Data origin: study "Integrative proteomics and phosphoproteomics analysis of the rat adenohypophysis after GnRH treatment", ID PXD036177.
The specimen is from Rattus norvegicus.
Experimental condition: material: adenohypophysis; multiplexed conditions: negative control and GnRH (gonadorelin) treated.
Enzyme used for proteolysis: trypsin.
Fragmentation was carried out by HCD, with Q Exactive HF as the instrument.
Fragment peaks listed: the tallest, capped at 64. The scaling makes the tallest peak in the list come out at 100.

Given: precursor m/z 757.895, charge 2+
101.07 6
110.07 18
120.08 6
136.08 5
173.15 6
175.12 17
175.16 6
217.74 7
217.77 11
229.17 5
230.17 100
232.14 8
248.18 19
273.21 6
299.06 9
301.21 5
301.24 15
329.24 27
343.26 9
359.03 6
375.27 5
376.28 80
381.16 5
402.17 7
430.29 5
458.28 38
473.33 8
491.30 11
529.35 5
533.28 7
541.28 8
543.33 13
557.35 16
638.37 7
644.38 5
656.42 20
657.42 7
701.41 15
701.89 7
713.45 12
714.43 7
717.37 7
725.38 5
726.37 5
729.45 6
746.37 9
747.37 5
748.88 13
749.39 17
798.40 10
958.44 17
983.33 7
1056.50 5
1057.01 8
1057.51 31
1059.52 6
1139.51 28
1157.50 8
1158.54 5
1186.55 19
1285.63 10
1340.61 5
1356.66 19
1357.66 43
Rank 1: (+229.16)-VEVC(+57.02)C(+57.02)FDK(+229.16) 99%
PTMs: a TMT 6/10/11-plex tag on the N-terminus, carbamidomethylation on C4, carbamidomethylation on C5 and a TMT 6/10/11-plex tag on K8; Molecular formula: C60[13C]8H109N13[15N]2O19S2; Theoretical neutral mass: 1513.7675 Da; Backbone bonds with an ion: 7 of 7; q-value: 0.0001; Source protein: Endoplasmic reticulum transmembrane helix translocase (Atp13a1, A6KAB6); Precursor neutral mass: 1513.775 Da; Residues whose order the peaks leave open: none
Matched peaks:
101.07 6 ?
110.07 18 ?
120.08 6 imm F
136.08 5 ?
173.15 6 ?
175.12 17 ?
175.16 6 ?
217.74 7 ?
217.77 11 ?
229.17 5 ?
230.17 100 whole tag
232.14 8 ?
248.18 19 ?
273.21 6 ?
299.06 9 ?
301.21 5 ?
301.24 15 a1+
329.24 27 b1+
343.26 9 ?
359.03 6 ?
375.27 5 ?
376.28 80 y1+
381.16 5 ?
402.17 7 ?
430.29 5 a2+
458.28 38 b2+
473.33 8 ?
491.30 11 y2+
529.35 5 a3+
533.28 7 ?
541.28 8 ?
543.33 13 ?
557.35 16 b3+
638.37 7 y3+
644.38 5 ?
656.42 20 ?
657.42 7 ?
701.41 15 ?
701.89 7 ?
713.45 12 ?
714.43 7 ?
717.37 7 b4+
725.38 5 ?
726.37 5 ?
729.45 6 ?
746.37 9 ?
747.37 5 ?
748.88 13 precursor-H2O++
749.39 17 precursor-NH3++
798.40 10 y4+
958.44 17 y5+
983.33 7 ?
1056.50 5 ?
1057.01 8 ?
1057.51 31 y6+
1059.52 6 ?
1139.51 28 b7+
1157.50 8 ?
1158.54 5 ?
1186.55 19 y7+
1285.63 10 ?
1340.61 5 ?
1356.66 19 ?
1357.66 43 ?